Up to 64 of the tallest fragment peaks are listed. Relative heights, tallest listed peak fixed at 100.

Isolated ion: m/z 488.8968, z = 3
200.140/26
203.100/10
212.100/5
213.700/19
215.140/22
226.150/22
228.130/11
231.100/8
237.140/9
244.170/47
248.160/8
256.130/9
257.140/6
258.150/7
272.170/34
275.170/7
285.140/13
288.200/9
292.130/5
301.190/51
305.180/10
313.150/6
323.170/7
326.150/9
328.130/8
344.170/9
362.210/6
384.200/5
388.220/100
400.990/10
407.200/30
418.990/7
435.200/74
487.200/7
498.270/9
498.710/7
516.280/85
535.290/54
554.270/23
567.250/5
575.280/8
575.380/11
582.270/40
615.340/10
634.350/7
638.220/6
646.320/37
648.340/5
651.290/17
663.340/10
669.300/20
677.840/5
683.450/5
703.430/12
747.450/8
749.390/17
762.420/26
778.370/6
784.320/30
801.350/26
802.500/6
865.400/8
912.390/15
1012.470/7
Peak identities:
244.170	y2
301.190	y3
388.220	y4
535.290	y5
663.340	y6
778.370	y7
865.400	y8
1012.470	y9
575.280	y10²⁺
646.320	y6-NH3
323.170	y6-H2O²⁺
435.200	b4-H2O
582.270	b5-H2O
669.300	b6-H2O
784.320	b7-H2O
912.390	b8-H2O
292.130	FSG internal
Leading candidate: ESVHFSDQFSGPK (confidence 99%)
Modifications: none
Chemical formula: C65H93N17O22
Calculated mass: 1463.6681 Da
Backbone bonds with an ion: 9 of 12
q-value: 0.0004
Species: Rattus norvegicus
Neutral mass: 1463.669 Da
Termini: one end was not made by the enzyme
Residues whose order the peaks leave open: E1-V3, P12-K13

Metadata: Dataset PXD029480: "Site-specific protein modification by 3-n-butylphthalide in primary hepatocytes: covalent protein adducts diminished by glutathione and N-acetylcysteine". Source organism: Rattus norvegicus. The peptides result from digestion with trypsin. Mass spectrometer used: Q Exactive HF-X.